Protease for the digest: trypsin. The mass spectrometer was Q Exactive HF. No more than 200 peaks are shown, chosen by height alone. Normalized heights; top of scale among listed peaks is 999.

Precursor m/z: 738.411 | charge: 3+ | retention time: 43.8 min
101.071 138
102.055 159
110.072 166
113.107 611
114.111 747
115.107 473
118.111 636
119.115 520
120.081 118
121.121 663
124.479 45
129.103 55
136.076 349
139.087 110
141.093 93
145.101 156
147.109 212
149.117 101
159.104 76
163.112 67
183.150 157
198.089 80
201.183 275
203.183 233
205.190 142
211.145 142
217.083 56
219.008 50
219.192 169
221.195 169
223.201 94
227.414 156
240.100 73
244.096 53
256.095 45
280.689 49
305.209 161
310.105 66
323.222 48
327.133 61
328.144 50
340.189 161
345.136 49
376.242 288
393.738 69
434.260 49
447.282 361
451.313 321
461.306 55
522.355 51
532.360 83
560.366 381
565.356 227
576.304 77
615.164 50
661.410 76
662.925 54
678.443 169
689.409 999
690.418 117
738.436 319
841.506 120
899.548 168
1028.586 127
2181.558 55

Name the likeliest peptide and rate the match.
[iTRAQ8plex]-AAIEPLEQSEYLNK[iTRAQ8plex]
Probability: 99%
Other candidates: nothing close

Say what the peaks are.
b4: 689.409
reporter ion: 114.111
reporter ion: 121.121
reporter ion: 118.111
reporter ion: 113.107
reporter ion: 119.115
reporter ion: 115.107
b3: 560.366
b2: 447.282
imm Y: 136.076
y1: 451.313
b1: 376.242
y2: 565.356
y3: 678.443
b6: 899.548
cleaved tag: 305.209
imm E: 102.055
internal PL: 211.145
imm Q: 101.071
b7: 1028.586
y4: 841.506
b4 isotope: 690.418
y3-NH3: 661.410
internal EQS: 345.136

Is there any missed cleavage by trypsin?
Zero.

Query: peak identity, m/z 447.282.
You are looking at b2 at m/z 447.282, which corresponds to the first 2 residues (AA), charge 1+.